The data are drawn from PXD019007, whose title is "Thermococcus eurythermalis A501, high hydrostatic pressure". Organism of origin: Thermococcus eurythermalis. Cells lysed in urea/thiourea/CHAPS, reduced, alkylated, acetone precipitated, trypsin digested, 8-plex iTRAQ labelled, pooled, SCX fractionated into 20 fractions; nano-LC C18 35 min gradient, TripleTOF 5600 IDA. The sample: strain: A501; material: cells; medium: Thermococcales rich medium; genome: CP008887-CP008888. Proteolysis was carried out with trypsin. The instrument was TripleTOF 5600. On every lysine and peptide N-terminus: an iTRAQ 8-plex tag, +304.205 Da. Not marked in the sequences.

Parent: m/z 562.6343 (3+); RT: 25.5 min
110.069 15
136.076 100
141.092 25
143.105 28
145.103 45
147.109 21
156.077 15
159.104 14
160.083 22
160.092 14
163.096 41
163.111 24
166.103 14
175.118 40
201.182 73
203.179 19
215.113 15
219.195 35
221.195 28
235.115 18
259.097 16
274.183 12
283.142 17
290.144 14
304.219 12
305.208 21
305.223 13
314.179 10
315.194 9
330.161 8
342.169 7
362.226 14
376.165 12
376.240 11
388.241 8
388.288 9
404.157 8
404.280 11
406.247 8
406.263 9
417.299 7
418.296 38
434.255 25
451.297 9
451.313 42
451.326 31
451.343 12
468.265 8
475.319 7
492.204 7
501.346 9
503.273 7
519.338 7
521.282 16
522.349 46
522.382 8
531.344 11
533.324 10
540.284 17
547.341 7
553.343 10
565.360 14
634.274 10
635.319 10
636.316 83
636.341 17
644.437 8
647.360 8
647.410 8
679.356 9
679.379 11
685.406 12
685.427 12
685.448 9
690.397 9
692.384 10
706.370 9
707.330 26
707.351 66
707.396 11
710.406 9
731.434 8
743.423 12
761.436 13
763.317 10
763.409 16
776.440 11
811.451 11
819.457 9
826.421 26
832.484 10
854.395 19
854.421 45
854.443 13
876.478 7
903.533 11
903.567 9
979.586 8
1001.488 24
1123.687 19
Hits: {"TDDAFFYAK": 0.99}
Precursor mass error: -6.6 ppm
Intensity explained: 27%
Source protein: Prenyltransferase (TEU_05405, A0A097QTM7)
Location: 116-124
Observed mass: 1684.881 Da
Fragment matches: 136.076 [immonium Y] | 636.316 [b3+] | 707.351 [b4+] | 522.349 [y2+] | 854.421 [b5+] | 451.313 [y1+] | 826.421 [a5+] | 1001.488 [b6+] | 521.282 [b2+] | 685.427 [y3+] | 832.484 [y4+] | 406.263 [b1+] | 679.356 [a4+] | 503.273 [b2-H2O+]